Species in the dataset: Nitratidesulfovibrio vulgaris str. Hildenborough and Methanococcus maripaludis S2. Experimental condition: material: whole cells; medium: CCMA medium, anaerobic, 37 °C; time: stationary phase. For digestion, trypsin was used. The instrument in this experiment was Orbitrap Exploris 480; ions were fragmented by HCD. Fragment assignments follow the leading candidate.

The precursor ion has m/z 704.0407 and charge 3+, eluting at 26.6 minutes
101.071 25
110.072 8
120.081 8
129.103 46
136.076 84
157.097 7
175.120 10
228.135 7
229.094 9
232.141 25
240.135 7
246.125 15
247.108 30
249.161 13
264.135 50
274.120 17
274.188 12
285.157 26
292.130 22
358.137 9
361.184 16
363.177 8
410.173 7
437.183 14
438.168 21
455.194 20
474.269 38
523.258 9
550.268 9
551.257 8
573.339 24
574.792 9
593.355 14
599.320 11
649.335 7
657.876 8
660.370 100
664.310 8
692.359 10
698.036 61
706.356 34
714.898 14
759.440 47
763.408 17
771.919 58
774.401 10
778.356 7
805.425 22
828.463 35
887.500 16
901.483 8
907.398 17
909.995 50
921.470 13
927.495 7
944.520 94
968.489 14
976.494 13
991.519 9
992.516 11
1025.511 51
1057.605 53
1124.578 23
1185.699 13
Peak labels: {"y1": 175.120, "y2": 232.141, "y3": 361.184, "y4": 474.269, "y5": 573.339, "y6": 660.370, "y7": 759.440, "y8": 887.500, "y9": 944.520, "y10": 1057.605, "y11": 1185.699, "y11^2": 593.355, "y12^2": 657.876, "y13^2": 714.898, "y14^2": 771.919, "y15^2": 828.463, "y16^2": 909.995, "y17^2": 991.519, "b2": 292.130, "b3": 455.194, "b17^2": 968.489, "y9-NH3": 927.495, "y14-NH3^2": 763.408, "y16-NH3^2": 901.483, "b2-H2O": 274.120, "b3-H2O": 437.183, "b3-NH3": 438.168, "b4-H2O": 550.268, "b4-NH3": 551.257, "b5-H2O": 664.310, "b6-H2O": 778.356, "b7-H2O": 907.398, "b9-H2O^2": 574.792, "a1": 101.071, "a2": 264.135, "prec-H2O^3": 698.036, "IN internal": 228.135, "NN internal": 229.094, "GQV internal": 285.157, "NNE internal": 358.137, "imm Y": 136.076}
Assignment: QYYINNEKLGQVSVIEGR [near certain, 99%]
PTMs: none
Precursor error: +7.0 ppm
Organism: Nitratidesulfovibrio vulgaris
Stretches of unproven order: none